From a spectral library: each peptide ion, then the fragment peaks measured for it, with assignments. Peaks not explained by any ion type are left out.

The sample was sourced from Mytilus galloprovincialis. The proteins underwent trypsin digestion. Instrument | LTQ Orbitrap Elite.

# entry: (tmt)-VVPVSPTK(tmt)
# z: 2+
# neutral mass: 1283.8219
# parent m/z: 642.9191
Product m/z,I(rel),label
230.170,999,cleaved tag
284.161,72,internal PVS
301.243,518,a1+
329.238,944,b1+
376.276,221,y1+
400.312,140,a2+
428.307,636,b2+
477.325,62,y2+
525.362,44,b3+
574.375,620,y3+
596.433,61,a4+
624.426,73,b4+
661.408,449,y4+
711.459,58,b5+
857.526,517,y6+
956.597,81,y7+
How sure: near certain, 99%

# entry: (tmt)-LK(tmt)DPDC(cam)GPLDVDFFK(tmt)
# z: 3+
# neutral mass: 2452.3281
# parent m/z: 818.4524
Product m/z,I(rel),label
120.081,139,imm F
230.170,999,cleaved tag
315.260,162,a1+
326.171,132,internal PLD
330.130,44,internal DVD
343.254,192,b1+
376.276,336,y1+
383.193,34,internal GPLD
523.344,248,y2+
670.413,402,y3+
700.512,30,b2+
785.439,302,y4+
815.539,456,b3+
884.510,163,y5+
999.532,157,y6+
1027.617,268,b5+
1209.665,27,y8+
1244.676,133,b7+
1266.687,42,y9+
How sure: near certain, 99%

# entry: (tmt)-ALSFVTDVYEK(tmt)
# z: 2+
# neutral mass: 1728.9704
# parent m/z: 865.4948
Product m/z,I(rel),label
120.081,126,imm F
136.076,113,imm Y
230.170,999,cleaved tag
273.212,274,a1+
301.207,550,b1+
376.276,199,y1+
386.296,89,a2+
414.292,187,b2+
483.312,59,b3-H2O+
501.324,405,b3+
505.320,126,y2+
620.397,160,a4+
630.383,85,b4-H2O+
648.391,353,b4+
668.382,145,y3+
747.465,198,b5+
767.452,185,y4+
963.536,482,b7+
983.523,127,y6+
1229.668,74,y8+
How sure: near certain, 99%

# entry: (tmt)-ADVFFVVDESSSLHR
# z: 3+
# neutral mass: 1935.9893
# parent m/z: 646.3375
Product m/z,I(rel),label
110.071,269,imm H
112.087,25,imm R-NH3
120.081,999,imm F
158.093,32,y1-NH3+
175.119,167,y1+
217.082,37,internal ES
230.170,140,cleaved tag
245.077,70,internal DE
251.151,21,internal LH
273.213,29,a1+
295.151,115,y2-NH3+
301.208,40,b1+
312.179,50,y2+
416.234,507,b2+
487.308,149,a3+
515.303,654,b3+
582.298,22,y5-NH3+
599.327,117,y5+
634.376,133,a4+
662.371,884,b4+
668.345,54,y6-H2O+
669.336,26,y6-NH3+
686.358,169,y6+
781.443,163,a5+
797.390,55,y7-H2O+
809.439,504,b5+
815.400,182,y7+
908.507,91,b6+
913.409,35,y8-NH3+
930.426,341,y8+
1012.473,41,y9-NH3+
1029.495,176,y9+
1128.568,37,y10+
How sure: near certain, 99%